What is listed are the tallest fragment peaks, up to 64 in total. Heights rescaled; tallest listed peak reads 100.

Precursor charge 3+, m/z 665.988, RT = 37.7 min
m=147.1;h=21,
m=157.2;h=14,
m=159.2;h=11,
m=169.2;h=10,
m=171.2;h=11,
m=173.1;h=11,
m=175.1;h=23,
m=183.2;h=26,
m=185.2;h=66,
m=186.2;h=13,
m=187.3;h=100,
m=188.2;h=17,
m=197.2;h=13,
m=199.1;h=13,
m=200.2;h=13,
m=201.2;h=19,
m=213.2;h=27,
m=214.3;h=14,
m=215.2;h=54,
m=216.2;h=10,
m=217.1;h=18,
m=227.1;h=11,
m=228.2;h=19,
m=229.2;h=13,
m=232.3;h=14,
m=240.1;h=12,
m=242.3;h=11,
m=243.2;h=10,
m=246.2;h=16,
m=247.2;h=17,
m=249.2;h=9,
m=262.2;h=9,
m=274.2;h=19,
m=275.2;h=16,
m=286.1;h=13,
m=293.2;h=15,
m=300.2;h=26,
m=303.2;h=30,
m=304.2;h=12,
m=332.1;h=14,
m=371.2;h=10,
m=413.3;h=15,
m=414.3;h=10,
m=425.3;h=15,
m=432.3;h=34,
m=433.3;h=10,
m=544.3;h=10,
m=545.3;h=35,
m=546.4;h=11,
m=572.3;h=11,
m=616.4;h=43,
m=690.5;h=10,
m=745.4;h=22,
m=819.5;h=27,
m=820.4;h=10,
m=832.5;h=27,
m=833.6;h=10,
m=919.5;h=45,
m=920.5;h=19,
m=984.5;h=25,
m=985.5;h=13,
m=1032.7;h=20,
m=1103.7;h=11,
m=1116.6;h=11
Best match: LVSDEYEQLSSEALEAGR, 0.99
Matched intensity: 39%; Cleavages seen: 13 of 17; Observed mass: 1994.942 Da; Peptide ends: one end was not made by the enzyme; Order not fixed by the main ion series: L1-V2, D4-E5, Y6-Q8
What each peak is: y1-H2O at 157.2; y1 at 175.1; a2 at 185.2; b2 at 213.2; y2 at 232.3; b3 at 300.2; y3 at 303.2; y4 at 432.3; y4 isotope at 433.3; b5 at 544.3; y5 at 545.3; y5 isotope at 546.4; y6 at 616.4; y7 at 745.4; y8 at 832.5; y8 isotope at 833.6; y9 at 919.5; y9 isotope at 920.5; y10 at 1032.7

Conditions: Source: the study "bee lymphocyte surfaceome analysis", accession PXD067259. Sample species: Apis mellifera. Conditions of this sample: material: hemocytes; extract: cell-surface tryptic shaving peptides. The protein sample was treated with trypsin for digestion. For these measurements the instrument was Orbitrap Exploris 240 and fragmentation was done by HCD. The fragment scans are low resolution (about ±0.5 m/z).